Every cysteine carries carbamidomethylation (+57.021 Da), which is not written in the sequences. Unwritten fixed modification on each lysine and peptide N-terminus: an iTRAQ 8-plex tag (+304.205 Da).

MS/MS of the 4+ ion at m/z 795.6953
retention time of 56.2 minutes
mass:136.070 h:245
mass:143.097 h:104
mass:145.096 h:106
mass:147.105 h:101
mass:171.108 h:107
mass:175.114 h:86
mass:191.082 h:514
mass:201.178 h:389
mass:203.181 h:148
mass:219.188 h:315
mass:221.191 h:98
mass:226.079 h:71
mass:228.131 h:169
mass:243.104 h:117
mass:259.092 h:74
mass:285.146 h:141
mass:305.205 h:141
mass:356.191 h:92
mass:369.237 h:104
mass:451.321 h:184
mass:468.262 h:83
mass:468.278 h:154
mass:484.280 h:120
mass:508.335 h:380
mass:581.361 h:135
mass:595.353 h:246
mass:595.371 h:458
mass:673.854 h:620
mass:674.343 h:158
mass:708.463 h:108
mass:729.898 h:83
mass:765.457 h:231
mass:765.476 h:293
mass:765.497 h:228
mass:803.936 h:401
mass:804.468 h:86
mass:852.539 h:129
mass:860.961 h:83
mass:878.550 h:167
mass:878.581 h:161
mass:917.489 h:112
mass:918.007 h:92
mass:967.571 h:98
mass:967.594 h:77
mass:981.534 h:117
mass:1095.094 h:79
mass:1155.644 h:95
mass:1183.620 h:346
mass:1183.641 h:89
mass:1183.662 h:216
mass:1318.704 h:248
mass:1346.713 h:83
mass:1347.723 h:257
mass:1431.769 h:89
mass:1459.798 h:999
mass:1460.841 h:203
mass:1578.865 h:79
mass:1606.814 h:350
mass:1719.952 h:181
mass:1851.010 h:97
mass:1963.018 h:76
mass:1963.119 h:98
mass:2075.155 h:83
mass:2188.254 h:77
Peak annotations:
* 356.19 = internal-LNQ
* 451.32 = y1
* 484.28 = b3(2+)
* 508.34 = y2
* 595.37 = y3
* 673.85 = b6(2+)
* 708.46 = y4
* 765.48 = y5
* 803.94 = b8(2+)
* 852.54 = b2
* 878.55 = y6
* 917.49 = b10(2+)
* 967.57 = b3
* 981.53 = b11(2+)
* 1095.09 = b14(2+)
* 1155.64 = y19-H2O(2+)
* 1183.64 = b5
* 1346.71 = b6
* 1459.80 = b7
* 1719.95 = b9
* 2075.16 = b12
Leading candidate: KDDSEYIFLNQLGGILGLSGK
Estimated probability: 0.99
PTMs: only the fixed ones
Elemental formula: C123[13C]21H235N34[15N]3O42
Calculated monoisotopic mass: 3178.8006 Da
Observed mass: 3178.752 Da
Order not fixed by the main ion series: K1-D2, S4-E5

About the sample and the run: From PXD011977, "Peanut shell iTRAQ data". Sample origin: Arachis hypogaea. Sample details: run type: fraction series; material: shell; extract: high-pH reversed-phase peptide fraction; itraq channels: mixed treatment conditions. The protease used was trypsin. Instrument of acquisition: TripleTOF 5600.